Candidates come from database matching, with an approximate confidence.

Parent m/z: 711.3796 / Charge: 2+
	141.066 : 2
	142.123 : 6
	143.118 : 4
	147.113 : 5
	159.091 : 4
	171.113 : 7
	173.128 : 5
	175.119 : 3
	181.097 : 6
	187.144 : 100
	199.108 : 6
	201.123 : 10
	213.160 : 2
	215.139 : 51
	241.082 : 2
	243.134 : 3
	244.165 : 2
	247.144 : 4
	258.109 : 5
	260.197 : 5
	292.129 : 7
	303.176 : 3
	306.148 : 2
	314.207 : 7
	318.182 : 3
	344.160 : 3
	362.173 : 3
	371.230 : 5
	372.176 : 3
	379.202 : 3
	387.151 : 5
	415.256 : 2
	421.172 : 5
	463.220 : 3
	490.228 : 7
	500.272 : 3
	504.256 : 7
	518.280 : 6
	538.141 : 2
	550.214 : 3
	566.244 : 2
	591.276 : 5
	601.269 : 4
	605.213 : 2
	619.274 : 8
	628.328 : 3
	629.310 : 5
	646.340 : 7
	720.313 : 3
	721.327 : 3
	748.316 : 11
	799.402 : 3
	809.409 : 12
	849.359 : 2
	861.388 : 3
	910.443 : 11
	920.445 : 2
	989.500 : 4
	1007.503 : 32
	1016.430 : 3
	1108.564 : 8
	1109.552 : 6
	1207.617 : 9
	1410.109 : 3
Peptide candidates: {"TIVTPTYQEELK": "near certain, 99%"}
Chemical formula: C64H104N14O22
Theoretical neutral mass: 1420.7450 Da
Precursor mass error: -0.2 ppm
Backbone bonds with an ion: 9 of 11
Organism: Madurella mycetomatis
Observed mass: 1420.745 Da
Fragment ions:
ion	m/z
y1	147.11
int TP-CO	171.11
int VT-CO	173.13
int TP-H2O	181.10
a2	187.14
int TP	199.11
int VT	201.12
int IV	213.16
b2	215.14
int EL	243.13
int QE	258.11
y2	260.20
int YQ	292.13
b3	314.21
int PTY-H2O	344.16
int PTY	362.17
y3-H2O	371.23
int EEL	372.18
int QEE	387.15
b4	415.26
int YQE	421.17
int TPTY	463.22
int PTYQ	490.23
y4-H2O	500.27
y8 2+	504.26
y4	518.28
int YQEE	550.21
int PTYQE	619.27
y5-H2O	628.33
y5-NH3	629.31
y5	646.34
int PTYQEE	748.32
y6	809.41
y7	910.44
y8-H2O	989.50
y8	1007.50
y10	1207.62

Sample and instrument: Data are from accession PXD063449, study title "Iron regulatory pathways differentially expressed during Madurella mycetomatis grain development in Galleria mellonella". The sample derives from Madurella mycetomatis. Experimental condition: strain: MM55; material: mycelia; treatment: iron limitation; time: 7 days; medium: iron-deplete yeast nitrogen base with glucose and glutamine, pH 6.5; extract: SDS lysate, FASP tryptic digest. The protease here was trypsin. Fragmentation by HCD; spectra measured on Q Exactive.